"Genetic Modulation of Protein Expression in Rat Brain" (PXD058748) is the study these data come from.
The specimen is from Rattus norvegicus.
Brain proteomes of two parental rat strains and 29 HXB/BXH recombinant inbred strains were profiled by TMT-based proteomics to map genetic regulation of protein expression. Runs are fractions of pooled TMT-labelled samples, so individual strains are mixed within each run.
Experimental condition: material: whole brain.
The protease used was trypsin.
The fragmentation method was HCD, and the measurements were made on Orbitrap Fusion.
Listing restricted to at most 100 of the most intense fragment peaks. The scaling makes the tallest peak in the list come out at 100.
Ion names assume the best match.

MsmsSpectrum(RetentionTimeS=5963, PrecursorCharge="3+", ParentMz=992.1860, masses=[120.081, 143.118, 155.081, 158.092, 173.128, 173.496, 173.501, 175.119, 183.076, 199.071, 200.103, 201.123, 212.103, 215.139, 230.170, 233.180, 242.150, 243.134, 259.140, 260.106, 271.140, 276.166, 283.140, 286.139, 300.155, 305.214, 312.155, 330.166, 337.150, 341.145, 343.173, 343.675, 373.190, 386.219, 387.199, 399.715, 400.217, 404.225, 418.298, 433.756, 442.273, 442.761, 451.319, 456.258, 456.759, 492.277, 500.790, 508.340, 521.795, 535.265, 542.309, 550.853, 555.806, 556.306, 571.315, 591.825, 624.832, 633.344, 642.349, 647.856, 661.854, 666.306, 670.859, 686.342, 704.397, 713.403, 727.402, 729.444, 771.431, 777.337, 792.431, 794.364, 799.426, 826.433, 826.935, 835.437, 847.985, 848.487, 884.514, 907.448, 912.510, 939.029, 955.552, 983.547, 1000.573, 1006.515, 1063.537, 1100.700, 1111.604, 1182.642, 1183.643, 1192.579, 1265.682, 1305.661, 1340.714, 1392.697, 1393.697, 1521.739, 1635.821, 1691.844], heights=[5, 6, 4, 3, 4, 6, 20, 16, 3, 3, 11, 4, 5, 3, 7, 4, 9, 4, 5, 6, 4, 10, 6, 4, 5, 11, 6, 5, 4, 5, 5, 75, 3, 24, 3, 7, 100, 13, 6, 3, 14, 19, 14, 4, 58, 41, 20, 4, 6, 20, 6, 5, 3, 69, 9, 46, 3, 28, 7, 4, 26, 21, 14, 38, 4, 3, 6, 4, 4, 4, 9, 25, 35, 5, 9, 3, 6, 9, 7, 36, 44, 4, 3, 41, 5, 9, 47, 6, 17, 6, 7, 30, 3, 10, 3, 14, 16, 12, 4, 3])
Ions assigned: 158.092 = y1-NH3, 173.128 = int(SL-CO), 175.119 = y1, 200.103 = int(AQ), 201.123 = int(SL), 215.139 = int(IE-CO), 242.150 = int(LQ), 243.134 = int(IE), 259.140 = y2-NH3, 260.106 = int(QM), 271.140 = int(AQA), 276.166 = y2, 286.139 = int(EGV), 300.155 = int(GIE), 305.214 = whole tag, 312.155 = int(IES-H2O), 330.166 = int(IES), 343.675 = b3²⁺, 373.190 = int(LQM), 387.199 = y3-NH3, 400.217 = b4²⁺, 404.225 = y3, 442.273 = b1, 456.759 = b5²⁺, 492.277 = b6²⁺, 535.265 = y4, 556.306 = b7²⁺, 571.315 = b2, 591.825 = b8²⁺, 633.344 = b9-H2O²⁺, 642.349 = b9²⁺, 661.854 = b10-H2O²⁺, 666.306 = y5, 670.859 = b10²⁺, 686.342 = b3, 727.402 = b11²⁺, 771.431 = a4, 777.337 = y6-NH3, 794.364 = y6, 799.426 = b4, 826.433 = b13-H2O²⁺, 835.437 = b13²⁺, 884.514 = a5, 907.448 = y7, 912.510 = b5, 955.552 = a6, 983.547 = b6, 1006.515 = y8, 1063.537 = y9, 1111.604 = b7, 1182.642 = b8, 1183.643 = b8 iso1, 1192.579 = y10, 1265.682 = b9-H2O, 1305.661 = y11, 1340.714 = b10, 1392.697 = y12, 1393.697 = y12 iso1, 1521.739 = y13, 1691.844 = y15
Suggested sequence: (+304.21)-HEDLLAQATGIESLEGVLQMMQTR
Probability correct: 90%
Mods: a TMTpro tag on the N-terminus; Molecular formula: C120[13C]7H213N33[15N]2O42S2; Calculated mass: 2973.5224 Da; Explained intensity: 80%; Bonds covered: 23 of 23; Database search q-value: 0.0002; Precursor neutral mass: 2973.536 Da; Order taken from the database: none